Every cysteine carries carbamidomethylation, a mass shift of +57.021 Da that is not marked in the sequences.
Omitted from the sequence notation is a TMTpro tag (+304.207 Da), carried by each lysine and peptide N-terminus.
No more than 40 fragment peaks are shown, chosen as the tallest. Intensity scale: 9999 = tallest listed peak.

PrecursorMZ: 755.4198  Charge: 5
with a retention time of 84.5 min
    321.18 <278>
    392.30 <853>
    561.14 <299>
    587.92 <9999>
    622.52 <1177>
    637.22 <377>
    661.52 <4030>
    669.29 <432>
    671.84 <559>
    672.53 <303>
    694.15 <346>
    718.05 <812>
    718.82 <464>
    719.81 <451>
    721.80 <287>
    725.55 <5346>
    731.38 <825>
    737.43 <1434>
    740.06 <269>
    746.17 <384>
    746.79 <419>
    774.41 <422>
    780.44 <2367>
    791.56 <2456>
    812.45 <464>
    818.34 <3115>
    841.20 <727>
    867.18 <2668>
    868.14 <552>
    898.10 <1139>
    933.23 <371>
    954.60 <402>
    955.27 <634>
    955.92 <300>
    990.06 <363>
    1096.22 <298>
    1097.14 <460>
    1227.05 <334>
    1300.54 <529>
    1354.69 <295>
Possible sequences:
* THTCPP(ox)CPAPELLGGPSVFLFPPKPK	0.10
* THTCP(ox)PCPAPELLGGPSVFLFPPKPK	0.10
* TH(ox)TCPPCPAPELLGGPSVFLFPPKPK	0.10
* THTCPPCP(ox)APELLGGPSVFLFPPKPK	0.10
The site of the modification is ambiguous.
Precursor neutral mass: 3772.063 Da
Ions assigned, assuming the first: 587.92 b7++ or y5++, 661.52 y6++, 867.18 y19+++, 791.56 y8++, 898.10 b13++, 718.05 y7++, 955.27 b15++, 671.84 b9++, 933.23 y11++, 990.06 y13++

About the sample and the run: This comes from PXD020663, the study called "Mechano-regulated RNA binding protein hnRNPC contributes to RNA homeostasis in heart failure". This one is from Homo sapiens. Cleavage enzyme: trypsin. Mass spectrometer Orbitrap Fusion Lumos, fragmentation CID. MS2 resolution: low (0.5 m/z tolerance).